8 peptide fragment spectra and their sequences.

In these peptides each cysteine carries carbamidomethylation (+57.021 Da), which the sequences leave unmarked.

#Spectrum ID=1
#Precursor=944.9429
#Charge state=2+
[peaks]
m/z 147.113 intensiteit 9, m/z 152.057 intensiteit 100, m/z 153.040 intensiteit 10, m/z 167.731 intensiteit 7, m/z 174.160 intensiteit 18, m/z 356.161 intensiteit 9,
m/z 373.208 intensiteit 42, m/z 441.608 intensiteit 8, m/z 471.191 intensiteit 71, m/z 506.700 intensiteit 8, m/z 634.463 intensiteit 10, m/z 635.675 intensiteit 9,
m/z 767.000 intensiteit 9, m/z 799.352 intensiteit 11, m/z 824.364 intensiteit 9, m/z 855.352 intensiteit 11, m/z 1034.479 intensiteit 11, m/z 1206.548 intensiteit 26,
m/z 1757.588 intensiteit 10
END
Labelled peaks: b4 = 471.191 | y3 = 373.208 | y11 = 1206.548 | b3 = 356.161 | y1 = 147.113 | y15-NH3++ = 824.364
Rank 1: (pyro)-QLMDIVTASSNNMQPEK
Posterior probability: 90%
Other possibilities: none found
From protein: Eukaryotic translation initiation factor 3 subunit F (eif-3.F, Q18967); Position in protein: 243-259

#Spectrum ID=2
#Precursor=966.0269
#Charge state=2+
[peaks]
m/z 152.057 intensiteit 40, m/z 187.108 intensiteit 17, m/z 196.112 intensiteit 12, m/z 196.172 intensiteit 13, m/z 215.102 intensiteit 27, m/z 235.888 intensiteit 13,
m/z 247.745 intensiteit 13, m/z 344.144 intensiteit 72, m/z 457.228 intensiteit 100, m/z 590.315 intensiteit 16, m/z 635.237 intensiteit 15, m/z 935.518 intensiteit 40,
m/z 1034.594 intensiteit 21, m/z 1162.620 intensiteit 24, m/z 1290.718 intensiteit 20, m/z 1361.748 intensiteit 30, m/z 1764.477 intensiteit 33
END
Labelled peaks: b4 = 457.228 | b3 = 344.144 | y9 = 935.518 | y13 = 1361.748 | b2 = 215.102 | y10 = 1034.594 | y12 = 1290.718 | a2 = 187.108 | y6 = 590.315
Rank 1: DVELLAQQVFVVSTSAPK
Posterior probability: 90%
Other possibilities: none found
From protein: Aspartate--tRNA ligase, cytoplasmic (dars-1, Q03577); Position in protein: 158-175

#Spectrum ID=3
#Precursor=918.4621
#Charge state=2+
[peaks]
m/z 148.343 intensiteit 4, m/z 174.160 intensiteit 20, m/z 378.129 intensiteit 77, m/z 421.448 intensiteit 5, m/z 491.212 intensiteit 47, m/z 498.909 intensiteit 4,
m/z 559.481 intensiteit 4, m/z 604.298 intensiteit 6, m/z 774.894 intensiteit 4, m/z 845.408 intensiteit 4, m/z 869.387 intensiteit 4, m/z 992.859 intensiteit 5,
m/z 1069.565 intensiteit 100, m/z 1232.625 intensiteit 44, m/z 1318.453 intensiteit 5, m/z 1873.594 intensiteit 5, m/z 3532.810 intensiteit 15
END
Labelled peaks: y9 = 1069.565 | b3 = 378.129 | b4 = 491.212 | y10 = 1232.625 | b5 = 604.298
Rank 1: DDFIIYPQQQEAQLK
Posterior probability: 90%
Other possibilities: none found
From protein: Polynucleotide 5'-hydroxyl-kinase nol-9 (nol-9, Q9U3B6); Position in protein: 154-168

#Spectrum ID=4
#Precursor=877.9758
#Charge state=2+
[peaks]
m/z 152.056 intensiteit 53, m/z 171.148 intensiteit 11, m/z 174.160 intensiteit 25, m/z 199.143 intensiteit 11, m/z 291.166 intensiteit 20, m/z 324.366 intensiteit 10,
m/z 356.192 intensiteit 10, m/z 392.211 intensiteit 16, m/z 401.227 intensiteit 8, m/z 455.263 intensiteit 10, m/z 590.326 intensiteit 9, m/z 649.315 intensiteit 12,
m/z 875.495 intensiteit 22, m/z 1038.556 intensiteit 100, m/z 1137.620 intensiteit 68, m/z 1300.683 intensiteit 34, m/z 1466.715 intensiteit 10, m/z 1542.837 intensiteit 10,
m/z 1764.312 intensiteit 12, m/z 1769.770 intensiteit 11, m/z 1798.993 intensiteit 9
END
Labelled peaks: y10 = 1038.556 | y11 = 1137.620 | y12 = 1300.683 | y9 = 875.495 | b2 = 199.143 | a2 = 171.148 | b6 = 455.263
Rank 1: VVAGGAYVYGTVTAATVR
Posterior probability: 90%
Other possibilities: none found
From protein: Large ribosomal subunit protein eL43 (rpl-37A, Q9U2A8); Position in protein: 63-80

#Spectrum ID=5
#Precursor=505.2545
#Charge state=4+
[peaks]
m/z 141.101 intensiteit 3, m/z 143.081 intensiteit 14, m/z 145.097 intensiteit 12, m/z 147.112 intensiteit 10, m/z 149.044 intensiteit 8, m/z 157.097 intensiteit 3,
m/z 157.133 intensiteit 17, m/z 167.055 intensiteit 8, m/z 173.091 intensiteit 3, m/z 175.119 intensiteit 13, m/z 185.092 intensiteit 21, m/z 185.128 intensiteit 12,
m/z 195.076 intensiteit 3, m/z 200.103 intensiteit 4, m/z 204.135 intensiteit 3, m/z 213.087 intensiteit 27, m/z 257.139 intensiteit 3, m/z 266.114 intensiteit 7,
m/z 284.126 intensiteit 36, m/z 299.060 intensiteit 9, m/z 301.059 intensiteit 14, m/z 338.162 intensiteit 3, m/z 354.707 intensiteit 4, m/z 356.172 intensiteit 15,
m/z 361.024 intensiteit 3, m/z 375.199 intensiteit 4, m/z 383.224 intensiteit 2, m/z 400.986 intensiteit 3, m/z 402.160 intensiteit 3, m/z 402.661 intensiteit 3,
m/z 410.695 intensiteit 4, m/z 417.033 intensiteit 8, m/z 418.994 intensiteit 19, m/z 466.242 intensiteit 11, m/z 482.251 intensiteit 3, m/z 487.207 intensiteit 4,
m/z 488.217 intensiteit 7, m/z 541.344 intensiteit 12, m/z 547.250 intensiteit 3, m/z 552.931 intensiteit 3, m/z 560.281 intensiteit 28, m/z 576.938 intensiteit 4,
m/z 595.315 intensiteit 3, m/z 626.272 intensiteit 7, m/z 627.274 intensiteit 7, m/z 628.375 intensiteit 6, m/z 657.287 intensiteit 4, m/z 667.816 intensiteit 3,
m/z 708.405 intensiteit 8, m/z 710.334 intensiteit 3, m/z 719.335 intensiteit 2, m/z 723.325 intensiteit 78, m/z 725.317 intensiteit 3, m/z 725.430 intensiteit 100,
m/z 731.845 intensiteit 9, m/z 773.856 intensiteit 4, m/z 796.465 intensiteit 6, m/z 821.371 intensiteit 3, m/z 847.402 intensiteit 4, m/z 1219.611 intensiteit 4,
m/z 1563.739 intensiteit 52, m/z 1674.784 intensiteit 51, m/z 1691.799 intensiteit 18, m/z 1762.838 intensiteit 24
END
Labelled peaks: y11-NH3++ = 723.325 | y12 = 1563.739 | y13-NH3 = 1674.784 | y14 = 1762.838 | y13 = 1691.799 | a2 = 157.133 | b2 = 185.128 | y1 = 147.112 | y11++ = 731.845 | y12-NH3++ = 773.856 | y9 = 1219.611 | y10++ = 667.816
Rank 1: LAAAQTQDEEERRLMEK
Posterior probability: 99%
Other possibilities: none found
From protein: RNA polymerase-associated protein CTR9 (ctr-9, Q03560); Position in protein: 865-881

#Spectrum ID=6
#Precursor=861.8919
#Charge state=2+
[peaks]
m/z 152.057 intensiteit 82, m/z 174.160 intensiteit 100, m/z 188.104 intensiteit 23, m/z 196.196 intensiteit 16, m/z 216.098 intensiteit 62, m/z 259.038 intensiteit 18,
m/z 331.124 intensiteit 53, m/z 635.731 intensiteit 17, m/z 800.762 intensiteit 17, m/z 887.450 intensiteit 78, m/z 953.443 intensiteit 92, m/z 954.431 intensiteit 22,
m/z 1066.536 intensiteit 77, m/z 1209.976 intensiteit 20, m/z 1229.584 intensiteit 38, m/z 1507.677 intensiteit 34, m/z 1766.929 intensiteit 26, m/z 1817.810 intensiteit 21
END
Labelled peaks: y7 = 953.443 | y8 = 1066.536 | b2 = 216.098 | b3 = 331.124 | y9 = 1229.584 | y11 = 1507.677 | a2 = 188.104
Rank 1: NTDYYIDSYLWNR
Posterior probability: 90%
Other possibilities: none found
From protein: Dynein heavy chain 1, axonemal (CELE_Y77E11A.7, U4PEX3); Position in protein: 233-245

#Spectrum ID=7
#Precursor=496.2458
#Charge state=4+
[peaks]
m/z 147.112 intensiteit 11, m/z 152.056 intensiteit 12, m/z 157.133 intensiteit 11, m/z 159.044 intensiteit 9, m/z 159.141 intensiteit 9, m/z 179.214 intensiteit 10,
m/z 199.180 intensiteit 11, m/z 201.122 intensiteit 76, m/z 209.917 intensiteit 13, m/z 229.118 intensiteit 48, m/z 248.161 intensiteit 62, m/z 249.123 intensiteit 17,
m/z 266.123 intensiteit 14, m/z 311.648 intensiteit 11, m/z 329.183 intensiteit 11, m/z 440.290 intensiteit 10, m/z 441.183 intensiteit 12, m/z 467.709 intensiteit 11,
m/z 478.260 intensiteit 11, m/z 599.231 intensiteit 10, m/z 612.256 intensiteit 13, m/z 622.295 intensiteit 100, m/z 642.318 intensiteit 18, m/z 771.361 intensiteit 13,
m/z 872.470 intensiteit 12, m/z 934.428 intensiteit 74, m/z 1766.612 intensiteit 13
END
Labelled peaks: b5 = 622.295 | int. EV-CO = 201.122 | y8 = 934.428 | int. EV = 229.118 | y6 = 642.318 | b2 = 266.123 | y7 = 771.361 | y1 = 147.112 | y8++ = 467.709 | b5++ = 311.648
Rank 1: HQINEVEVVYESVDGHK
Posterior probability: 90%
Other possibilities: none found
From protein: Acetyl-CoA carboxylase (pod-2, H2L0M0); Position in protein: 1391-1407

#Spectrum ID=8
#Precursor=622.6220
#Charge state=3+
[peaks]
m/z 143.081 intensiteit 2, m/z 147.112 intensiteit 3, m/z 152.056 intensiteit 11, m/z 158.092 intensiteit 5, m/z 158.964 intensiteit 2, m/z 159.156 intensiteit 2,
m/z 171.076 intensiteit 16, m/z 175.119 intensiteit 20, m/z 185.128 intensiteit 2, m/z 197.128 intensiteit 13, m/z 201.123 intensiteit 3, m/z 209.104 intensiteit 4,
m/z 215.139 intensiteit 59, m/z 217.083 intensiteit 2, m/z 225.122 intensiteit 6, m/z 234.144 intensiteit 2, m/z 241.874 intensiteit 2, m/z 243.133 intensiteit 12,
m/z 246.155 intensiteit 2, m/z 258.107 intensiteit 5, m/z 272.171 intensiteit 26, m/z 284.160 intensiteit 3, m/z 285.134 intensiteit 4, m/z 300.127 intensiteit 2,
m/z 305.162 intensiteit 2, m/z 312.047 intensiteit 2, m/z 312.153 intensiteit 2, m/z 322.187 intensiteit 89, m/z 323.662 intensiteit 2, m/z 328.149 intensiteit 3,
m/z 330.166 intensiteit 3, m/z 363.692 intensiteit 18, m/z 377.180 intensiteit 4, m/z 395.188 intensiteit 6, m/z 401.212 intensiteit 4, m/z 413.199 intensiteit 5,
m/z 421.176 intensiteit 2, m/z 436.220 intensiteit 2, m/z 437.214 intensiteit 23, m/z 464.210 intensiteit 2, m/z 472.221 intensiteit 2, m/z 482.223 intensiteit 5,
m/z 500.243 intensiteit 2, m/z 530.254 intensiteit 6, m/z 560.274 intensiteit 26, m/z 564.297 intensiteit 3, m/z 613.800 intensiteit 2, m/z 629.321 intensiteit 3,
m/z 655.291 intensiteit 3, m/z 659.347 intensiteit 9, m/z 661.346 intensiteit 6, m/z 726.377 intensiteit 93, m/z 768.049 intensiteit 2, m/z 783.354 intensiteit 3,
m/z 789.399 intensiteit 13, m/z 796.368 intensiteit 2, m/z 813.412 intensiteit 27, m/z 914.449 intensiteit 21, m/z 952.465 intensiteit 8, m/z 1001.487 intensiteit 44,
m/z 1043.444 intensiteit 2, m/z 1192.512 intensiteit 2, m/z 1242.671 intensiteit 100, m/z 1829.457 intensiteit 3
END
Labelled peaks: y1 = 175.119 | y6 = 789.399 | y7 = 952.465 | b3-H2O = 395.188 | y5 = 661.346 | y1-NH3 = 158.092 | b3 = 413.199 | b2 = 285.134 | b5++ = 328.149 | b6 = 783.354 | b5 = 655.291
Rank 1: HFQNQQMYQQQMVR
Posterior probability: 90%
Other possibilities: none found
From protein: Mediator of RNA polymerase II transcription subunit 13 (let-19, Q93442); Position in protein: 1300-1313

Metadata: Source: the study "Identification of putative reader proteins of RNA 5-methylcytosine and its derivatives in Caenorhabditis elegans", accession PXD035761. The sample under study is from Caenorhabditis elegans. Enzymatic digestion was performed using trypsin. These spectra were measured on Q Exactive. Note that fragments of known charge are reported as if singly charged.